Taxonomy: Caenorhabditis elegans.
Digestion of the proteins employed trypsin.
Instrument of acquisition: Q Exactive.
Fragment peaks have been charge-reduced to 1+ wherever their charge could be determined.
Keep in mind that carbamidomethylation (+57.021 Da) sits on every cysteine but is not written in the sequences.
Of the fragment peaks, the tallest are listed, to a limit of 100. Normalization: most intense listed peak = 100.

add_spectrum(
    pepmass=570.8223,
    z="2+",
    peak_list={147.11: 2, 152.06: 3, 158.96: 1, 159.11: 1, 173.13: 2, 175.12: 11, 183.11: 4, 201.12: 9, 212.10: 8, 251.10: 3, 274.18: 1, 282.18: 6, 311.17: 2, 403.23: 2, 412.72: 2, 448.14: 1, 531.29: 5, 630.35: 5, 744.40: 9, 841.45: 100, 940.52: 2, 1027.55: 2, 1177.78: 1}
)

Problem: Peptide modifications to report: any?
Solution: None to report.

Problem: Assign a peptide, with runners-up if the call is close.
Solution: {"LSVPNVQLDR": "firm"}

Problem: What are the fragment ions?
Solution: 175.12 is y1; 403.23 is y3; 531.29 is y4; 630.35 is y5; 744.40 is y6; 841.45 is y7; 940.52 is y8; 1027.55 is y9; 201.12 is b2; 412.72 is y7-NH3++; 183.11 is b2-H2O; 282.18 is b3-H2O; 173.13 is a2; 212.10 is internal PN; 311.17 is internal VPN